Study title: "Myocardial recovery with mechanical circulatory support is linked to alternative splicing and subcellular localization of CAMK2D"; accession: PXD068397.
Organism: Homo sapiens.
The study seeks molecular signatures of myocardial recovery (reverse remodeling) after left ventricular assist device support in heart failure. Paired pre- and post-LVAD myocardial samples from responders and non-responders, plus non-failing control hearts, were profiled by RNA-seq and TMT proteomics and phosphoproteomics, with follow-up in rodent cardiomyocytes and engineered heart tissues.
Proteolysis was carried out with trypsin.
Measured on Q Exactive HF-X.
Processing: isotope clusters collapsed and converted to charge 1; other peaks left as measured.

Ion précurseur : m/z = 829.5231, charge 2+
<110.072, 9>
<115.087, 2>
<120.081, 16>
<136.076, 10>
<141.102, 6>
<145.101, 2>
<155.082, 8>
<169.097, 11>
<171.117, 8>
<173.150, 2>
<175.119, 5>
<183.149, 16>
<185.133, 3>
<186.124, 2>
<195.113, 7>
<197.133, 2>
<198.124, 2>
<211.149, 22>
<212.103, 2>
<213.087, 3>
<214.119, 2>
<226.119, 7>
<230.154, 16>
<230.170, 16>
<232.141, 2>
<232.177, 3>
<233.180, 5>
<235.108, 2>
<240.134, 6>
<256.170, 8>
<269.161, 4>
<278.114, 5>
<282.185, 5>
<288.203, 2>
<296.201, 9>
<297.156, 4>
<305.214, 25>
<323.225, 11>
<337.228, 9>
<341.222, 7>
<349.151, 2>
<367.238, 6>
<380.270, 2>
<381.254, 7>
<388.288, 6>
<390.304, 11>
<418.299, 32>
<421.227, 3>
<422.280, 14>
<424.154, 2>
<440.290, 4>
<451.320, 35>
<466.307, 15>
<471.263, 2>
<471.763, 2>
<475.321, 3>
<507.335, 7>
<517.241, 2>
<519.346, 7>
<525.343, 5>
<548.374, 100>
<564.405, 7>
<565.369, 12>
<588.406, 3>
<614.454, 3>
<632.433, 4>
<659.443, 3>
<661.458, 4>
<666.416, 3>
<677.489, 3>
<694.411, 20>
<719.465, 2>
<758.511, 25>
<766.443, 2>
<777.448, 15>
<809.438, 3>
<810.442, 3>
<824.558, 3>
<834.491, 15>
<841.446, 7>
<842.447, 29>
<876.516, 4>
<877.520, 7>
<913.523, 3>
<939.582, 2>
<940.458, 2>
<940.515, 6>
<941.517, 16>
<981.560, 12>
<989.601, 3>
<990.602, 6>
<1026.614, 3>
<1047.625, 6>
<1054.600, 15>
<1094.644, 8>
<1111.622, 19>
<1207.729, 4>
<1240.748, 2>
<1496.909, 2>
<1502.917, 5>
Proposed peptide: [TMTpro]-LTLSDFLIK[TMTpro]
Probability correct: 99%
Mods: a TMTpro tag on the N-terminus and a TMTpro tag on K9
Molecular formula: C66[13C]14H134N12[15N]4O20
Mass error: +0.3 ppm
Matched intensity: 23%
Cleavages seen: 8 of 8
Observed mass: 1657.032 Da
Order taken from the database: none
Fragment annotation:
451.320 → y1
418.299 → b1
305.214 → intact tag
120.081 → imm F
834.491 → b5
981.560 → b6
390.304 → a1
1094.644 → b7
564.405 → y2
519.346 → b2
632.433 → b3
1207.729 → b8
677.489 → y3
824.558 → y4
1026.614 → y6
719.465 → b4
1240.748 → y8
939.582 → y5